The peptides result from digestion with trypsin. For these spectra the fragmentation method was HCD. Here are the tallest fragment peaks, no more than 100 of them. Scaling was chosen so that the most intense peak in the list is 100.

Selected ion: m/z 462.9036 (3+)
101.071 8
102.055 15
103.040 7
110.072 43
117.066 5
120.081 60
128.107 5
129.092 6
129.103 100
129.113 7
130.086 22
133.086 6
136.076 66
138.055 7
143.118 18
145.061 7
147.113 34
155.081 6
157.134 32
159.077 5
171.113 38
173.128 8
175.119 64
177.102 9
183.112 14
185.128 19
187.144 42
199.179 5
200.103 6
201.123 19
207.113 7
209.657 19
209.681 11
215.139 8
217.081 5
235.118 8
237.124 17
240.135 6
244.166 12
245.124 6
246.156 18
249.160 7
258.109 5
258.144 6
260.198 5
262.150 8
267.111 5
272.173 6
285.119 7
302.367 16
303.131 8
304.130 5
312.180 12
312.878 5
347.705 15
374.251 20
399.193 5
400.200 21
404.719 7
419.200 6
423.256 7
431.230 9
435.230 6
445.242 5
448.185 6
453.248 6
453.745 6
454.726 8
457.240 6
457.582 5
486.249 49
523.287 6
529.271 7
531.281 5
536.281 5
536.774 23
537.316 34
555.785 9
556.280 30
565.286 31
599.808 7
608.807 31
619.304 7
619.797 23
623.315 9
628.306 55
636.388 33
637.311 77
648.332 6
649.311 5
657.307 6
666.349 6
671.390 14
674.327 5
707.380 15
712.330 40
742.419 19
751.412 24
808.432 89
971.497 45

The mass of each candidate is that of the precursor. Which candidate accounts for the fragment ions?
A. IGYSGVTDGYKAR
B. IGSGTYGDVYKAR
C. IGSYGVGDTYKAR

IGSGTYGDVYKAR, labeled B. How many b and y ions match? 7 for A, 16 for B and 9 for C.

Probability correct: 99%
Marked peaks: 117.07 (int(GS-CO)), 129.11 (imm R), 136.08 (imm Y), 143.12 (a2), 145.06 (int(GS)), 159.08 (int(GT)), 171.11 (b2), 175.12 (y1), 240.14 (b3-H2O), 246.16 (y2), 258.14 (b3), 303.13 (int(GSGT)), 374.25 (y3), 404.72 (y7++), 486.25 (y8++), 536.77 (y9++), 537.32 (y4), 556.28 (y10-H2O++), 565.29 (y10++), 608.81 (y11++), 628.31 (y12-H2O++), 636.39 (y5), 637.31 (y12++), 751.41 (y6), 808.43 (y7), 971.50 (y8)